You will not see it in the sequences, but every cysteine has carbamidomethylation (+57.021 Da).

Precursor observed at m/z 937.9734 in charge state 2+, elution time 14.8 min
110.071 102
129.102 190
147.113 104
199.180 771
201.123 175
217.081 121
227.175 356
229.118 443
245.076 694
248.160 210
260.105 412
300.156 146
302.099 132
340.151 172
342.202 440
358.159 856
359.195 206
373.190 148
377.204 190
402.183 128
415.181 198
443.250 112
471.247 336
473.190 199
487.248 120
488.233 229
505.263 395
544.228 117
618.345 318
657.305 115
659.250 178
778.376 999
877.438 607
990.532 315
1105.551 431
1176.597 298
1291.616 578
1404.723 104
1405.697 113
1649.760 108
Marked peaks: 129.102 is y1-H2O, 147.113 is y1, 199.180 is a2, 201.123 is int LD-CO, 217.081 is int DE-CO, 227.175 is b2, 229.118 is int LD, 245.076 is int DE, 248.160 is y2, 260.105 is int VC, 300.156 is int LDA, 302.099 is int DAD, 340.151 is int LDE-H2O, 342.202 is b3, 358.159 is int LDE, 359.195 is y3-H2O, 373.190 is int IVC, 377.204 is y3, 402.183 is int CLQ, 415.181 is int LDAD, 443.250 is a4, 471.247 is b4, 473.190 is int DELD, 487.248 is y4-H2O, 488.233 is y4-NH3, 505.263 is y4, 618.345 is y5, 778.376 is y6, 877.438 is y7, 990.532 is y8, 1105.551 is y9, 1176.597 is y10, 1291.616 is y11, 1404.723 is y12
Plausible peptides:
  ILDELDADIVCLQETK | 99%
Theoretical neutral mass: 1873.9343 Da
Explained intensity: 94%
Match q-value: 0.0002
Precursor neutral mass: 1873.932 Da
Order taken from the database: none

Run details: Protease for the digest: trypsin. The instrument used was Orbitrap Fusion Lumos.